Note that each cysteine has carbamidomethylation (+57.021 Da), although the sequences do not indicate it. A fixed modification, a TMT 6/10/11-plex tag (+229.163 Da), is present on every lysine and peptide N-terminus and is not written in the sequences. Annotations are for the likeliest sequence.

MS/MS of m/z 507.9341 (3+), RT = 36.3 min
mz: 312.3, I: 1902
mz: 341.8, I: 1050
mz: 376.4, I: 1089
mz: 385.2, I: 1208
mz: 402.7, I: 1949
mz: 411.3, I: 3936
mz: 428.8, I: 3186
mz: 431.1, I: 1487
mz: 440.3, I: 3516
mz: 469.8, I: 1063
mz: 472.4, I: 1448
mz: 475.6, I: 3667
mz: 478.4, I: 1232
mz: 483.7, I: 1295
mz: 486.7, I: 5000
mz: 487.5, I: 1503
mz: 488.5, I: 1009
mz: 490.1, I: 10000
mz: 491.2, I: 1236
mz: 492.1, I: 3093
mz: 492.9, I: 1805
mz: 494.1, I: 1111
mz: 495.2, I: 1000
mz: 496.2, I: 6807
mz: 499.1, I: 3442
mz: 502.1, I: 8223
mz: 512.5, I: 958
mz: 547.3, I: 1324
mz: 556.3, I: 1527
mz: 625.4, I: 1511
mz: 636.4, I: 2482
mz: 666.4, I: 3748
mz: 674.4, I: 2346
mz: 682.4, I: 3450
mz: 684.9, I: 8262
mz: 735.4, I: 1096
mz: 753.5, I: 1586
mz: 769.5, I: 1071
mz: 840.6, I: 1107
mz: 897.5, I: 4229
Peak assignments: y2+ = 312.3, y6++ = 341.8, y7-H2O++ = 376.4, y7++ = 385.2, y11+++ = 402.7, y3+ = 411.3, y8++ = 428.8, b7-H2O++ = 440.3, y9++ = 486.7, precursor-H2O+++ = 502.1, y4+ = 512.5, b9-H2O++ = 547.3, b9++ = 556.3, y5+ = 625.4, b4+ = 666.4, b11++ = 674.4, y6+ = 682.4, b5-H2O+ = 735.4, b5+ = 753.5, y7+ = 769.5, b6+ = 840.6, b7+ = 897.5
Peptide matches:
1. SFSDSSGLTVHR: 0.99
Calculated monoisotopic mass: 1520.7786 Da; Explained intensity: 51%; Bond coverage: 10 of 11; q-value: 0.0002; Measured neutral mass: 1520.780 Da

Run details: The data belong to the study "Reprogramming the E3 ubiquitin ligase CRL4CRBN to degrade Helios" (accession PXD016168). organism=Homo sapiens. Experimental condition: run type: fraction series; strain: Jurkat; material: cells; health: T-cell acute lymphoblastic leukemia cell line; time: 4 hours; tmt channels: vehicle (DMSO) x3, ALV1 1 µM, ALV2 1 µM; fraction: 20. The proteins were cleaved with trypsin. MS2 spectra: CID, acquired on Orbitrap Fusion Lumos. Fragment tolerance: 0.5 m/z.